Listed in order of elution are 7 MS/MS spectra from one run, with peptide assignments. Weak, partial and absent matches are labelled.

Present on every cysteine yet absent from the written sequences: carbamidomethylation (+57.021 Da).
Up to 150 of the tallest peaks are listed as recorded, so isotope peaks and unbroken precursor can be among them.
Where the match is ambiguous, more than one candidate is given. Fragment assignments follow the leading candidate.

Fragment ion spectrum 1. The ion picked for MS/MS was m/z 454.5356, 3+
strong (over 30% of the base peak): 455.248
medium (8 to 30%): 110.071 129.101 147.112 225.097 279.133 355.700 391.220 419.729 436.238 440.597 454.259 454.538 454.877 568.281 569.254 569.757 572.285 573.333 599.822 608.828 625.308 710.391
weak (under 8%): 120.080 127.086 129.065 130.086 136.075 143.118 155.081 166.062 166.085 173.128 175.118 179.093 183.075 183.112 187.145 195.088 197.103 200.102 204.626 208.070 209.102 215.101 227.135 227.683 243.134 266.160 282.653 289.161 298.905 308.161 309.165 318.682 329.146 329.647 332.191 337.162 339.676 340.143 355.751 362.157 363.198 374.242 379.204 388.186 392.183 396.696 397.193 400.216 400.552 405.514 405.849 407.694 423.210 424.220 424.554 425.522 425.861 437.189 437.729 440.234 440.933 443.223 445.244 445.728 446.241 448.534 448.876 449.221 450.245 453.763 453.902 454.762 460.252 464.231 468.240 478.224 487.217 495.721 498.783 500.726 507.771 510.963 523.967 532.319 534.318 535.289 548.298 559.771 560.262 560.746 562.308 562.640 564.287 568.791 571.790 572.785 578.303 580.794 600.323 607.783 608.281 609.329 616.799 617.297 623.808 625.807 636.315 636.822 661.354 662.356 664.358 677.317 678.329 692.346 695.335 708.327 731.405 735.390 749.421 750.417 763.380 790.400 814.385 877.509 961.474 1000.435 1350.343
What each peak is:
H immonium 110.071
F immonium 120.080
y1 166.085
a2 197.103
b2 225.097
b3 362.157
y3 392.183
y6^2 407.694
y10^3 425.522
parent-H2O^3 448.534
parent^3 454.538
y8^2 500.726
y9-NH3^2 560.746
y9^2 569.254
y9^2 isotope 569.757
y5 677.317
y6 814.385
y8 1000.435
Likeliest peptide: SHHGEHERPEF (confidence 55%)
Neutral mass: 1360.585 Da

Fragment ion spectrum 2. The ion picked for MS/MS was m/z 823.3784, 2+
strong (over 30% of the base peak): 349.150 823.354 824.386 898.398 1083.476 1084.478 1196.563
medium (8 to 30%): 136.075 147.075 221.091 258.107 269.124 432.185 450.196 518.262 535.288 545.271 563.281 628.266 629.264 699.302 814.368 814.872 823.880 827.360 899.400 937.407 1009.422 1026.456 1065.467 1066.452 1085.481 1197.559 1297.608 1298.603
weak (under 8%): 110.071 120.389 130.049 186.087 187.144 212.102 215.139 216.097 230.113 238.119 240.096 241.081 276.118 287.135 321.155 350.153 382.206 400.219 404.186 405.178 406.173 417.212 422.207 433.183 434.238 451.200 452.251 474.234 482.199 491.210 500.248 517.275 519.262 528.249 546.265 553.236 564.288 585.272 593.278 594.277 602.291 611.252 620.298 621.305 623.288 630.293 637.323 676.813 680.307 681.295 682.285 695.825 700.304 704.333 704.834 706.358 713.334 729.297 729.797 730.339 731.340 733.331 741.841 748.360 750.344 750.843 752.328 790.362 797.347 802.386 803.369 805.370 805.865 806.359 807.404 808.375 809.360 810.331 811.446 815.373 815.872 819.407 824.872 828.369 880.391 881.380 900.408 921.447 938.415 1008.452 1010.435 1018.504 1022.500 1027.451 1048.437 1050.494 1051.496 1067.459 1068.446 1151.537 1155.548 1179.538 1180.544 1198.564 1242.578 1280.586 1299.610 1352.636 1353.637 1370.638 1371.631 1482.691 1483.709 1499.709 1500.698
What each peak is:
H immonium 110.071
y1-NH3 130.049
Y immonium 136.075
y1 147.075
int GQ 186.087
int TL-CO 187.144
int QT-H2O 212.102
int TL 215.139
int SQ 216.097
b2 221.091
int QT 230.113
y2-H2O 258.107
int GQT-H2O 269.124
y2 276.118
int GQT 287.135
a3 321.155
b3 349.150
b3 isotope 350.153
int GQTL 400.219
y7-H2O^2 405.178
b4-H2O 432.185
b4 450.196
b4 isotope 451.200
int HSQE 482.199
y4 491.210
a5 535.288
b5-H2O 545.271
b5 563.281
b5 isotope 564.288
b6-H2O 602.291
b6 620.298
b6 isotope 621.305
y5 628.266
y5 isotope 629.264
b13-H2O^2 676.813
y6-H2O 681.295
y6 699.302
y6 isotope 700.304
y13-H2O^2 704.333
y13-H2O^2 isotope 704.834
y13^2 713.334
y14-NH3^2 733.331
y14^2 741.841
b7 748.360
b14^2 750.344
b14^2 isotope 750.843
y7-NH3 810.331
parent-H2O^2 814.368
parent-NH3^2 814.872
parent-NH3^2 isotope 815.373
parent-NH3^2 2nd isotope 815.872
y7 827.360
y7 isotope 828.369
y8-H2O 880.391
y8 898.398
y8 isotope 899.400
y8 2nd isotope 900.408
y9-H2O 1008.452
y9-NH3 1009.422
y9 1026.456
y9 isotope 1027.451
y10-H2O 1065.467
y10-NH3 1066.452
y10-NH3 isotope 1067.459
y10 1083.476
y10 isotope 1084.478
y10 2nd isotope 1085.481
b11 1155.548
y11-NH3 1179.538
y11-NH3 isotope 1180.544
y11 1196.563
y11 isotope 1197.559
y11 2nd isotope 1198.564
b12 1242.578
y12-NH3 1280.586
y12 1297.608
y12 isotope 1298.603
y12 2nd isotope 1299.610
b13-H2O 1352.636
b13-H2O isotope 1353.637
b13 1370.638
b13 isotope 1371.631
y14 1482.691
Likeliest peptide: YGQTLGQAQAHSQEQ (confidence 99%)
Mass error: -4.2 ppm; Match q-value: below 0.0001; Taxon: Homo sapiens; Neutral mass: 1644.742 Da; Order taken from the database: none

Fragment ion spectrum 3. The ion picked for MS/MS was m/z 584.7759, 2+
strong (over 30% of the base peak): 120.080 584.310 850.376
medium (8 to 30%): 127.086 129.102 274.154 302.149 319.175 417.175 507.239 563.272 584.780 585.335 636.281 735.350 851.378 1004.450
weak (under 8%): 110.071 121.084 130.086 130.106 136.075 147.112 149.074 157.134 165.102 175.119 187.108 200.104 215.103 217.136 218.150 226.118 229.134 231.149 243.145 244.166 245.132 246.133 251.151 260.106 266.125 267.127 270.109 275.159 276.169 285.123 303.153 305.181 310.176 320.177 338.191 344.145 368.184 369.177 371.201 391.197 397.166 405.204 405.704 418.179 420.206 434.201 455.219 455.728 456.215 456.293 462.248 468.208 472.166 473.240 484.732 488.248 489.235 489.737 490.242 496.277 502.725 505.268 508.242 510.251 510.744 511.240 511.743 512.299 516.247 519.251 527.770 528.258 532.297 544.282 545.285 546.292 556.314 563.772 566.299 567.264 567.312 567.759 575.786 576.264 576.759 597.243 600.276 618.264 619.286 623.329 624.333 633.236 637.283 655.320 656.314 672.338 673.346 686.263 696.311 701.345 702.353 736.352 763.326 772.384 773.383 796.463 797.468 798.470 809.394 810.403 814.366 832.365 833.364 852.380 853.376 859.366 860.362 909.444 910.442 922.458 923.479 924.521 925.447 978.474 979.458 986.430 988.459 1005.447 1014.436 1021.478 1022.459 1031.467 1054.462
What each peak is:
H immonium 110.071
y1-H2O 129.102
y1-NH3 130.086
y1-H2O isotope 130.106
Y immonium 136.075
y1 147.112
b2 260.106
y2 310.176
b3 397.166
y7^2 455.219
y3-NH3 456.215
b4 468.208
y3 473.240
b8-H2O^2 502.725
y8-H2O^2 510.251
y8-NH3^2 510.744
y8^2 519.251
parent-NH3^2 576.264
b5 597.243
b6 696.311
y5 701.345
y5 isotope 702.353
y6 772.384
y6 isotope 773.383
b7 859.366
b7 isotope 860.362
y7 909.444
y7 isotope 910.442
b8 1022.459
Likeliest peptide: MQHAEVYYK (confidence 90%)
Mass error: -0.9 ppm; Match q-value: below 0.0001; Taxon: Homo sapiens; Neutral mass: 1167.537 Da; Order taken from the database: none

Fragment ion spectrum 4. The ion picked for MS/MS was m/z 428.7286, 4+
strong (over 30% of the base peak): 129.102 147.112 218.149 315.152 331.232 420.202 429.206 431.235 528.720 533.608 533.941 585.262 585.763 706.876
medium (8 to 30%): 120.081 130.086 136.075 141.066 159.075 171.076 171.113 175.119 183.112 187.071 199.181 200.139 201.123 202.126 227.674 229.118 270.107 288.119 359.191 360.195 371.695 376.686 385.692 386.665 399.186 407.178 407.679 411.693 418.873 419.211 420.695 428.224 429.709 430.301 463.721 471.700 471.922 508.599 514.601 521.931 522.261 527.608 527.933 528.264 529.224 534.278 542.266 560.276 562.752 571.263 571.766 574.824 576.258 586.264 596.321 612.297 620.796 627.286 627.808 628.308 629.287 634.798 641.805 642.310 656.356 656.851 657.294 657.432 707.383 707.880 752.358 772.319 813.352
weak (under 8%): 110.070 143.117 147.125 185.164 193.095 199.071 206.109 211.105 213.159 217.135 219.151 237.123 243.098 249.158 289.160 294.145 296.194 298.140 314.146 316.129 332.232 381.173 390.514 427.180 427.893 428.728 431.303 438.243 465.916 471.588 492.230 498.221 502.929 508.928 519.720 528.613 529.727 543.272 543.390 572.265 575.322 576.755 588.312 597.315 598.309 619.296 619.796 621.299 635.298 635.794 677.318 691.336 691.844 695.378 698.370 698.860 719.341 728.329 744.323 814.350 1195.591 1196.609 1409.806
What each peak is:
H immonium 110.070
y1-H2O 129.102
y1-NH3 130.086
Y immonium 136.075
a2 143.117
y1 147.112
b2 171.113
y2-H2O 200.139
y2-NH3 201.123
y2-NH3 isotope 202.126
y2 218.149
y2 isotope 219.151
int GET-H2O 270.107
int GET 288.119
y3 331.232
y3 isotope 332.232
b10^3 390.514
parent^4 428.728
b8^2 463.721
y12^3 471.588
y12^3 isotope 471.922
y13^3 514.601
y14^3 533.608
y14^3 isotope 533.941
y14^3 2nd isotope 534.278
y5 543.390
y10^2 574.824
y10^2 isotope 575.322
b10-H2O^2 576.258
b10-H2O^2 isotope 576.755
b10^2 585.262
b10^2 isotope 585.763
b10^2 2nd isotope 586.264
b11^2 641.805
b11^2 isotope 642.310
y11^2 656.356
y6 657.432
b12^2 691.336
b12^2 isotope 691.844
y12-NH3^2 698.370
y12^2 706.876
y12^2 isotope 707.383
y12^2 2nd isotope 707.880
Likeliest peptide: LGETYKD[-18.0106]HENIVIAK (confidence 80%); or LGETYKDHE[-18.0106]NIVIAK (confidence 5%)
The peaks do not settle the modification site.
Taxon: Homo sapiens; Neutral mass: 1710.885 Da

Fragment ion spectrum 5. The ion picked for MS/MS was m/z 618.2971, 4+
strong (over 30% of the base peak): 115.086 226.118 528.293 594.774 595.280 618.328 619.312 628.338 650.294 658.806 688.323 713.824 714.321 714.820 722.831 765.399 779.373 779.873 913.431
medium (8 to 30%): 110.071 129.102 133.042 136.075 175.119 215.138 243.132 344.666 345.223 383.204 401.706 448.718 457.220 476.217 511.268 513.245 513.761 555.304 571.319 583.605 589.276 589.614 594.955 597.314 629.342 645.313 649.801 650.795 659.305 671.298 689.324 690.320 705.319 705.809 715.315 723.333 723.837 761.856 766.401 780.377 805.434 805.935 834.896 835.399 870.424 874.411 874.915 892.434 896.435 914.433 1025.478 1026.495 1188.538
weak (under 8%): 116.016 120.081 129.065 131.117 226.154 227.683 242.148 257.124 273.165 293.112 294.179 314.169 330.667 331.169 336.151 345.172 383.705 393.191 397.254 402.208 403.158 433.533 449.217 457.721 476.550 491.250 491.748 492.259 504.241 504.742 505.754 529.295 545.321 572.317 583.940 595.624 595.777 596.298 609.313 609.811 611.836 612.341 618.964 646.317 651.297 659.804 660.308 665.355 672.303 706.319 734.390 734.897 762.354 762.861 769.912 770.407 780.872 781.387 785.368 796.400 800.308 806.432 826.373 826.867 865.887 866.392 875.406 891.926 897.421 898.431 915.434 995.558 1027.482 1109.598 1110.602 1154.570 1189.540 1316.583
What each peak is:
H immonium 110.071
C(cam) immonium 133.042
Y immonium 136.075
y1 175.119
int PQ 226.118
b2 226.154
int QL 242.148
int QQ 257.124
int YE 293.112
b5-NH3^2 336.151
b5^2 344.666
y3 345.223
y7^2 383.204
y7^2 isotope 383.705
b6^2 393.191
b3 397.254
y8^2 448.718
y8^2 isotope 449.217
b7^2 457.220
b7^2 isotope 457.721
y9-H2O^2 504.241
y9-H2O^2 isotope 504.742
b4-NH3 511.268
y9^2 513.245
b8^2 513.761
b4 528.293
b4 isotope 529.295
y5 571.319
y5 isotope 572.317
y10^2 594.774
y15^3 594.955
y10^2 isotope 595.280
y10^2 2nd isotope 595.777
y6 628.338
y6 isotope 629.342
y11-H2O^2 649.801
y11-NH3^2 650.294
y11-NH3^2 isotope 650.795
y11-NH3^2 2nd isotope 651.297
y11^2 658.806
y11^2 isotope 659.305
y11^2 2nd isotope 659.804
y11^2 3rd isotope 660.308
b5-NH3 671.298
b5-NH3 isotope 672.303
b5 688.323
b5 isotope 689.324
y12-H2O^2 713.824
y12-NH3^2 714.321
y12-NH3^2 isotope 714.820
y12-NH3^2 2nd isotope 715.315
y12^2 722.831
y12^2 isotope 723.333
y12^2 2nd isotope 723.837
y7 765.399
y7 isotope 766.401
y13^2 779.373
y13^2 isotope 779.873
y13^2 2nd isotope 780.377
y13^2 3rd isotope 780.872
b6 785.368
y14-NH3^2 834.896
y14-NH3^2 isotope 835.399
y15^2 891.926
y15^2 isotope 892.434
y8 896.435
b7 913.431
b7 isotope 914.433
b7 2nd isotope 915.434
y9 1025.478
b9 1154.570
y10 1188.538
y10 isotope 1189.540
y11 1316.583
Likeliest peptide: KPK[+43.0058]MCPQLQQYEMHGPEGLR (confidence 85%); or K[+43.0058]PKMCPQLQQYEMHGPEGLR (confidence 5%)
The peaks do not settle the modification site.
Mass error: -5.0 ppm; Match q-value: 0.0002; Taxon: Homo sapiens; Neutral mass: 2469.159 Da; Order taken from the database: K1-P2, P16-E17, G18-L19

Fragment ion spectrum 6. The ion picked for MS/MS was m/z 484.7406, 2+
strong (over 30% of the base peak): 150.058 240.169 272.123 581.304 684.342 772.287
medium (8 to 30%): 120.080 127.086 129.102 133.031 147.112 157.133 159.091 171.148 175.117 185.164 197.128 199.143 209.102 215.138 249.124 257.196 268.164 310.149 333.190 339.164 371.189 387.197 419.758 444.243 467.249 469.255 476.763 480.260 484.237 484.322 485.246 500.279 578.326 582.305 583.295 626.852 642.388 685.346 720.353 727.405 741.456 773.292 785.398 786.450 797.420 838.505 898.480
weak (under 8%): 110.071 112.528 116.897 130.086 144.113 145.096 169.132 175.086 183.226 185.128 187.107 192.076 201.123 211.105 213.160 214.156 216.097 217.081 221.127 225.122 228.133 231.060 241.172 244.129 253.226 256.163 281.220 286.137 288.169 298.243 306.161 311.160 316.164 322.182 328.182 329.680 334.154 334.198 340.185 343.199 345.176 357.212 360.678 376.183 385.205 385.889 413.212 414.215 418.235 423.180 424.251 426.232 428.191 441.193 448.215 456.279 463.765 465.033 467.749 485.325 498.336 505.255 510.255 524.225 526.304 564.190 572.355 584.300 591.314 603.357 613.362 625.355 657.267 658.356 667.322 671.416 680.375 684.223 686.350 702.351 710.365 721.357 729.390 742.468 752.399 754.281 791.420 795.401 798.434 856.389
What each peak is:
F immonium 120.080
y1 150.058
b2 217.081
y2 249.124
b3 345.176
b6^2 360.678
b4-H2O 426.232
b4 444.243
b5 591.314
b6 720.353
b6 isotope 721.357
y6 752.399
Likeliest peptide: TDKVFEVM (confidence 85%)
Mass error: -1.9 ppm; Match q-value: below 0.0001; Taxon: Homo sapiens; Neutral mass: 967.467 Da; Order taken from the database: T1-D2

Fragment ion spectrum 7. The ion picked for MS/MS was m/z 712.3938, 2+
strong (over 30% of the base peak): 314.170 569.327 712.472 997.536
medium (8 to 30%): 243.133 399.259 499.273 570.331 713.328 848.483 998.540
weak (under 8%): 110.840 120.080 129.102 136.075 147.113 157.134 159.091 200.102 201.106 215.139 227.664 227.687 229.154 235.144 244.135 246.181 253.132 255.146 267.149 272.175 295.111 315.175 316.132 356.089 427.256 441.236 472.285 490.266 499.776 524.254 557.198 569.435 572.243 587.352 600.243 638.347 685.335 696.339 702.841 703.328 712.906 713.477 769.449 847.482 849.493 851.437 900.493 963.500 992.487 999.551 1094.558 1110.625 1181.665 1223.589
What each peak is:
y1-H2O 129.102
y1 147.113
a2 215.139
y2-NH3 229.154
b2 243.133
b2 isotope 244.135
y2 246.181
b3 314.170
b3 isotope 315.175
int PMS 316.132
a4 399.259
b4 427.256
y4 472.285
y9-H2O^2 490.266
y9^2 499.273
y9^2 isotope 499.776
y5 569.327
y5 isotope 570.331
y7 769.449
y8 900.493
y9 997.536
y9 isotope 998.540
y9 2nd isotope 999.551
y10 1110.625
y11 1181.665
Likeliest peptide: LEAIPMSIPPEVK (confidence 99%)
Mass error: -4.3 ppm; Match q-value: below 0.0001; Taxon: Homo sapiens; Neutral mass: 1422.773 Da; Order taken from the database: L1-E2, S7-I8, P10-E11

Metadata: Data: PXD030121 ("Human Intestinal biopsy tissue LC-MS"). Organism(s): Homo sapiens. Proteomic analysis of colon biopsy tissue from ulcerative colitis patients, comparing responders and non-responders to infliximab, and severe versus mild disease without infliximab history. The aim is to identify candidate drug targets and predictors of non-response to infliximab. Sample conditions: material: colon biopsy tissue; clinical group: severe ulcerative colitis; treatment: none (no infliximab history). The digestion used trypsin. These are HCD spectra acquired on Orbitrap Exploris 480.